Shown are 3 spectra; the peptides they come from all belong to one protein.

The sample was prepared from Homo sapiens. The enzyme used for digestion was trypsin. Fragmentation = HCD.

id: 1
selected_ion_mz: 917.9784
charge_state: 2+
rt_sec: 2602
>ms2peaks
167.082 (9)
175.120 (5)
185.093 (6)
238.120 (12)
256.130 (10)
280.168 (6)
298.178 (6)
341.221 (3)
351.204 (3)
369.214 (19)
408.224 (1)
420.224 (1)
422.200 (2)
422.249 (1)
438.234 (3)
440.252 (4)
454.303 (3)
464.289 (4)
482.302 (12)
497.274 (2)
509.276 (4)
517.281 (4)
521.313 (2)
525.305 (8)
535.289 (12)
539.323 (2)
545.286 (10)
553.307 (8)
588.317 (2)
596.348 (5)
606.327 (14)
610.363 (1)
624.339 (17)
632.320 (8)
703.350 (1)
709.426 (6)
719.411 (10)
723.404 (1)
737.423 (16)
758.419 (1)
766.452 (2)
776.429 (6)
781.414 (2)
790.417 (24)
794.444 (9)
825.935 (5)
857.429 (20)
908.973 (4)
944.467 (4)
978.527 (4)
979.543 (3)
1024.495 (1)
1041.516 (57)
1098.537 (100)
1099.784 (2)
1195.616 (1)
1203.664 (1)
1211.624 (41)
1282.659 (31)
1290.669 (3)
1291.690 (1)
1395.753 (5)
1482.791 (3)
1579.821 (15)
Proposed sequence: PSAPSLALGPSPGASPSWR
ID confidence: high, 99%
Peak annotations: b2-H2O (167.08), y1 (175.12), b2 (185.09), b3-H2O (238.12), b3 (256.13), internal PSL-H2O (280.17), internal PSL (298.18), internal APSL (369.21), b5-H2O (422.20), internal PSLAL (482.30), a6 (525.31), b6-H2O (535.29), internal PSLALG (539.32), y4 (545.29), b6 (553.31), b7-H2O (606.33), b7 (624.34), y5 (632.32), y6 (703.35), a8 (709.43), b8-H2O (719.41), b8 (737.42), a9 (766.45), b9-H2O (776.43), y16-H2O^2+ (781.41), y16^2+ (790.42), b9 (794.44), y17^2+ (825.94), y8 (857.43), precursor-H2O^2+ (908.97), y9 (944.47), b11 (978.53), y10-NH3 (1024.50), y10 (1041.52), y11 (1098.54), y12 (1211.62), y13 (1282.66), b15 (1290.67), y14 (1395.75), y15 (1482.79), y16 (1579.82)

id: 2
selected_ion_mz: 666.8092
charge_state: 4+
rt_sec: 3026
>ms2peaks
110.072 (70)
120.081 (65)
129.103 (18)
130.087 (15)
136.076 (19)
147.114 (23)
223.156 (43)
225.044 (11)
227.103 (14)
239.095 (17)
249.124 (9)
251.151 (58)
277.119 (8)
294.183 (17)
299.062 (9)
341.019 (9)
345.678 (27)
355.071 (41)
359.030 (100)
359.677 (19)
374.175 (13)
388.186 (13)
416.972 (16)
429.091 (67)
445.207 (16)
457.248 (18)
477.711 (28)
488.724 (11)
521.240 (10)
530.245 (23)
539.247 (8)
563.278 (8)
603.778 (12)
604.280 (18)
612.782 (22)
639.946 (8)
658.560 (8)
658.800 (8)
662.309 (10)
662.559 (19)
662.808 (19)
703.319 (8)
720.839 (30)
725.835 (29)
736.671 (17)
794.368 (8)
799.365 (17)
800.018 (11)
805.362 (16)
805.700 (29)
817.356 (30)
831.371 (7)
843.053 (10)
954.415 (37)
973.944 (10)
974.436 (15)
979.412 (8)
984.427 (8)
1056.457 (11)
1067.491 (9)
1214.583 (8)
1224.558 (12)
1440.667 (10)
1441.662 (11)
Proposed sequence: HLWGSHGNSTFPEFLHNMDYFK
ID confidence: high, 99%
Peak annotations: imm(H) (110.07), imm(F) (120.08), y1-H2O (129.10), y1-NH3 (130.09), imm(Y) (136.08), y1 (147.11), a2 (223.16), internal PE (227.10), internal TF (249.12), b2 (251.15), internal EF (277.12), y2 (294.18), b6^2+ (359.68), internal FPE (374.18), b7^2+ (388.19), b8^2+ (445.21), y3 (457.25), y7^2+ (477.71), b9^2+ (488.72), internal FPEF (521.24), b10-H2O^2+ (530.25), b10^2+ (539.25), b5-H2O (563.28), b11-H2O^2+ (603.78), b11-H2O^2+ iso1 (604.28), b11^2+ (612.78), precursor-H2O^4+ (662.31), precursor-NH3^4+ (662.56), precursor-NH3^4+ iso1 (662.81), y5 (703.32), y11^2+ (720.84), b13^2+ (725.84), b19^3+ (736.67), y12^2+ (794.37), b14^2+ (799.37), y20^3+ (805.36), y20^3+ iso1 (805.70), y6 (817.36), y21^3+ (843.05), y7 (954.42), y16^2+ (973.94), y8 (1067.49), y9 (1214.58), b11 (1224.56), y11 (1440.67), y11 iso1 (1441.66)

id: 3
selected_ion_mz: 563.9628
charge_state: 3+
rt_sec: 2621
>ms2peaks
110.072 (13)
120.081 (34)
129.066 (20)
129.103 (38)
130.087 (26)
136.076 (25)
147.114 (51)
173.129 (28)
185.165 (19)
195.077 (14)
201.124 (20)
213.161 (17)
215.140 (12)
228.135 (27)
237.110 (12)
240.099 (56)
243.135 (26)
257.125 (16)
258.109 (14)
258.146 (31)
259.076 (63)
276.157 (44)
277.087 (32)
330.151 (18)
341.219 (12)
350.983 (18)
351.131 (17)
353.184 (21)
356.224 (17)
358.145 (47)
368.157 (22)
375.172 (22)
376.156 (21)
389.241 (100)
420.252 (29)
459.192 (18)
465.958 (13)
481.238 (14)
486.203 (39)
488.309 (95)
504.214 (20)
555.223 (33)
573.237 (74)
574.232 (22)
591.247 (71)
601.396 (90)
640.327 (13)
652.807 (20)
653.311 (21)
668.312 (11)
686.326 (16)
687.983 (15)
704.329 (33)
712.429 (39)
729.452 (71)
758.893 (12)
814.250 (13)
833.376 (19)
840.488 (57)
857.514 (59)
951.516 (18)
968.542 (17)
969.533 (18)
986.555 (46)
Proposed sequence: EM(ox)VQSLEQQLVLEK
ID confidence: high, 99%
Peak annotations: y1-H2O (129.10), y1-NH3 (130.09), y1 (147.11), internal SL-CO (173.13), internal LV-CO (185.17), internal SL (201.12), internal LV (213.16), internal LE-CO (215.14), internal VQ (228.14), internal EQ-H2O (240.10), internal LE (243.14), internal QQ (257.13), internal EQ (258.11), y2-H2O (258.15), b2-H2O (259.08), y2 (276.16), b2 (277.09), internal QLV (341.22), y6-H2O^2+ (356.22), b3-H2O (358.15), internal M(ox)VQ (375.17), b3 (376.16), y3 (389.24), y7-H2O^2+ (420.25), b4-H2O (486.20), y4 (488.31), b4 (504.21), b5-H2O (573.24), b5 (591.25), y5 (601.40), b6-H2O (686.33), b6 (704.33), y6-NH3 (712.43), y6 (729.45), b7 (833.38), y7-NH3 (840.49), y7 (857.51), y8-H2O (968.54), y8-NH3 (969.53), y8 (986.56)

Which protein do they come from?
Forkhead box protein P3 (FOXP3, Q9BZS1).

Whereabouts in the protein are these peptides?
PSAPSLALGPSPGASPSWR (9-27), EMVQSLEQQLVLEK (237-250), HLWGSHGNSTFPEFLHNMDYFK (311-332).

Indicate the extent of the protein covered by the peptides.
Residues covered: 55; residues in the protein: 431; coverage: 13%.